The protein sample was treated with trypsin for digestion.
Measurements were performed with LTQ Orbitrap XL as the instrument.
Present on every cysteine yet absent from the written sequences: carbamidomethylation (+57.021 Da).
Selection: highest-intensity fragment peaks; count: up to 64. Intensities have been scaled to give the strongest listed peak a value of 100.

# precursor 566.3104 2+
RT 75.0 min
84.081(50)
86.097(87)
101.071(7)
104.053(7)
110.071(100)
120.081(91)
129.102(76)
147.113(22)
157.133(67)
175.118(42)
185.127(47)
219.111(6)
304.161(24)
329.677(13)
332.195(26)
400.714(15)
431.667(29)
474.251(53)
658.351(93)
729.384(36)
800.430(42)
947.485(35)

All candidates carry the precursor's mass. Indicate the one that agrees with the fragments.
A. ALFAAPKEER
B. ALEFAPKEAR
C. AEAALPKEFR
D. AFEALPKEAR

Answer: A
Count the b and y ions that match: 11 for A, 4 for B, 1 for C and 2 for D.

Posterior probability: 99%
Annotation:
| m/z | ion |
|---|---|
| 175.118 | y1 |
| 304.161 | y2 |
| 658.351 | y5 |
| 329.677 | y5++ |
| 729.384 | y6 |
| 800.430 | y7 |
| 400.714 | y7++ |
| 947.485 | y8 |
| 474.251 | y8++ |
| 185.127 | b2 |
| 332.195 | b3 |
| 157.133 | a2 |
| 219.111 | internal-FA |
| 84.081 | K-NH3 immonium |
| 86.097 | L/I immonium |
| 120.081 | F immonium |